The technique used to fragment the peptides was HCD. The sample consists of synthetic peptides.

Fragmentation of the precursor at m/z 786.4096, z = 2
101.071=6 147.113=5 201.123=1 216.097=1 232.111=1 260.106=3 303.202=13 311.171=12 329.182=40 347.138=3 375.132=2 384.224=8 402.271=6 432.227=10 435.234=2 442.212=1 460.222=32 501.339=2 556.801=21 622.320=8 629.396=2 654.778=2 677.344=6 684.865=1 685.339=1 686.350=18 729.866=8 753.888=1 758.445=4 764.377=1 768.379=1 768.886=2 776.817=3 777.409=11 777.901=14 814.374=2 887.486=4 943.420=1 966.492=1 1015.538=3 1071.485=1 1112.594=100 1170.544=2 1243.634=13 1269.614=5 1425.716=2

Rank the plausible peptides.
1. LSQMPQEEQVVGVK	confident

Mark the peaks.
imm Q	101.071
y1	147.113
b2	201.123
internal-SQ	216.097
internal-QM-CO	232.111
internal-QM	260.106
y3	303.202
b3-H2O	311.171
b3	329.182
internal-SQM	347.138
internal-QVVG	384.224
y4	402.271
a4	432.227
b4-H2O	442.212
b4	460.222
y5	501.339
y10^2	556.801
y11^2	622.320
y6	629.396
y12-H2O^2	677.344
b6	685.339
y12^2	686.350
y13^2	729.866
y7	758.445
precursor-H2O^2	777.409
precursor-NH3^2	777.901
b7	814.374
y8	887.486
b8	943.420
y9	1015.538
b9	1071.485
y10	1112.594
b10	1170.544
y11	1243.634
b11	1269.614
b13	1425.716